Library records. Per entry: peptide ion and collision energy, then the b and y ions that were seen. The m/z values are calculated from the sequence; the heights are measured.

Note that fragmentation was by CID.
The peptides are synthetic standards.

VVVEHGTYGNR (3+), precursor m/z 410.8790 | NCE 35
```text
145.085 | 1 "y2++"
173.595 | 1 "y3++"
175.119 | 1 "y1+"
199.144 | 100 "b2+"
255.127 | 3 "y4++"
282.661 | 2 "b5++"
289.162 | 1 "y2+"
298.213 | 4 "b3+"
305.651 | 1 "y5++"
311.171 | 2 "b6++"
334.162 | 1 "y6++"
346.183 | 9 "y3+"
361.695 | 8 "b7++"
402.691 | 32 "y7++"
427.255 | 1 "b4+"
443.227 | 2 "b8++"
467.212 | 21 "y8++"
509.247 | 11 "y4+"
516.747 | 18 "y9++"
528.759 | 1 "b10++"
564.314 | 3 "b5+"
566.281 | 73 "y10++"
610.294 | 2 "y5+"
621.336 | 1 "b6+"
667.316 | 7 "y6+"
722.383 | 2 "b7+"
804.375 | 2 "y7+"
885.446 | 1 "b8+"
933.417 | 1 "y8+"
942.468 | 1 "b9+"
```

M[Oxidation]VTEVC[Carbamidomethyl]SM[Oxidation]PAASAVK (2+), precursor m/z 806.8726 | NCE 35
```text
246.181 | 1 "y2+"
247.111 | 7 "b2+"
317.218 | 4 "y3+"
322.192 | 1 "y7++"
348.159 | 5 "b3+"
404.250 | 29 "y4+"
439.226 | 1 "y9++"
475.287 | 10 "y5+"
477.201 | 14 "b4+"
519.241 | 1 "y10++"
546.325 | 2 "y6+"
568.776 | 4 "y11++"
576.270 | 27 "b5+"
633.297 | 1 "y12++"
643.377 | 84 "y7+"
683.821 | 13 "y13++"
736.300 | 11 "b6+"
790.413 | 15 "y8+"
823.332 | 3 "b7+"
877.445 | 32 "y9+"
970.368 | 32 "b8+"
1037.475 | 100 "y10+"
1067.421 | 1 "b9+"
1136.544 | 40 "y11+"
1138.458 | 7 "b10+"
1209.495 | 25 "b11+"
1265.586 | 22 "y12+"
1296.527 | 5 "b12+"
1366.634 | 31 "y13+"
1367.564 | 13 "b13+"
1465.703 | 1 "y14+"
1466.632 | 13 "b14+"
```

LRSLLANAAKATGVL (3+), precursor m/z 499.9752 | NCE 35
```text
231.170 | 1 "y2+"
270.192 | 1 "b2+"
288.192 | 1 "y3+"
292.200 | 1 "b5++"
330.208 | 1 "y7++"
357.224 | 1 "b3+"
365.727 | 1 "y8++"
384.740 | 2 "b7++"
389.239 | 1 "y4+"
420.259 | 10 "b8++"
422.748 | 2 "y9++"
455.777 | 7 "b9++"
458.267 | 1 "y10++"
460.277 | 1 "y5+"
470.309 | 1 "b4+"
514.809 | 1 "y11++"
519.825 | 1 "b10++"
555.343 | 2 "b11++"
571.351 | 1 "y12++"
583.393 | 1 "b5+"
588.372 | 4 "y6+"
605.867 | 8 "b12++"
634.378 | 6 "b13++"
654.430 | 2 "b6+"
659.409 | 6 "y7+"
683.912 | 100 "b14++"
692.917 | 1 "y14++"
730.446 | 1 "y8+"
768.473 | 1 "b7+"
839.510 | 1 "b8+"
844.489 | 1 "y9+"
910.547 | 1 "b9+"
915.526 | 1 "y10+"
```

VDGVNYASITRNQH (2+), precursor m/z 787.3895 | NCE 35
```text
272.124 | 2 "b3+"
284.135 | 1 "y2+"
371.193 | 2 "b4+"
398.178 | 3 "y3+"
428.225 | 1 "y7++"
463.744 | 1 "y8++"
485.235 | 2 "b5+"
545.275 | 2 "y9++"
554.279 | 12 "y4+"
588.804 | 1 "b11++"
602.297 | 17 "y10++"
645.826 | 1 "b12++"
648.299 | 4 "b6+"
651.831 | 3 "y11++"
655.327 | 28 "y5+"
680.342 | 100 "y12++"
709.855 | 4 "b13++"
719.336 | 5 "b7+"
737.855 | 9 "y13++"
768.411 | 14 "y6+"
806.368 | 1 "b8+"
855.443 | 41 "y7+"
919.452 | 2 "b9+"
926.480 | 35 "y8+"
1020.500 | 1 "b10+"
1089.544 | 16 "y9+"
1176.601 | 11 "b11+"
1203.587 | 15 "y10+"
1290.644 | 7 "b12+"
1302.655 | 1 "y11+"
1359.676 | 1 "y12+"
1418.702 | 25 "b13+"
1474.703 | 1 "y13+"
```

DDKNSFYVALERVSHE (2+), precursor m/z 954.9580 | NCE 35
```text
285.119 | 3 "y2+"
359.156 | 2 "b3+"
372.151 | 5 "y3+"
471.220 | 5 "y4+"
473.199 | 5 "b4+"
485.219 | 1 "b8++"
520.280 | 1 "y9++"
560.231 | 4 "b5+"
577.280 | 2 "b10++"
627.321 | 22 "y5+"
675.346 | 3 "y11++"
707.299 | 6 "b6+"
756.363 | 27 "y6+"
769.386 | 2 "b13++"
775.884 | 15 "y13++"
812.902 | 5 "b14++"
839.931 | 100 "y14++"
869.448 | 37 "y7+"
870.363 | 16 "b7+"
881.431 | 98 "b15++"
897.444 | 88 "y15++"
940.485 | 69 "y8+"
```